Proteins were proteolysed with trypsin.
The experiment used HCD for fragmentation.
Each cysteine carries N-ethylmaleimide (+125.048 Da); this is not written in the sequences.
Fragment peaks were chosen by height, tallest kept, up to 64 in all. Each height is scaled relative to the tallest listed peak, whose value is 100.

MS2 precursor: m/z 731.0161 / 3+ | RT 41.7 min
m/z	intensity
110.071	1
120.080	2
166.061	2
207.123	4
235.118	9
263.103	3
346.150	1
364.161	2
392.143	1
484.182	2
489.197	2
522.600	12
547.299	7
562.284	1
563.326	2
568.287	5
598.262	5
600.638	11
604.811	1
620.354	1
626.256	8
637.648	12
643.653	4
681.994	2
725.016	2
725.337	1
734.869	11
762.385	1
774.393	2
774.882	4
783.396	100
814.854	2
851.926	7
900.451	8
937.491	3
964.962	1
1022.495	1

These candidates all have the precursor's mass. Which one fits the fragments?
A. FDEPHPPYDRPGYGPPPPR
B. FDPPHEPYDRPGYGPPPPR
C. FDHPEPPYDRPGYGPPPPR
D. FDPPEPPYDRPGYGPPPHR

Pick A, FDEPHPPYDRPGYGPPPPR. Tally of matched b and y ions: 15 for A, 10 for B, 12 for C and 3 for D.

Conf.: confident
Marked peaks: y14 2+ 783.40, y13 2+ 734.87, y16 3+ 600.64, int PH 235.12, y16 2+ 900.45, b5 626.26, y10 2+ 547.30, y15 2+ 851.93, a5 598.26, y17 3+ 643.65, int PH-CO 207.12, y14-NH3 2+ 774.88, y9 937.49, b2 263.10, precursor-H2O 3+ 725.02, y18 3+ 681.99, b14 2+ 814.85, imm. F 120.08, y14-H2O 2+ 774.39, int EPH 364.16, y5 563.33, b4 489.20, imm. H 110.07, b3 392.14, y11 2+ 604.81, y6 620.35, int EPH-H2O 346.15, y18 2+ 1022.50, precursor-NH3 3+ 725.34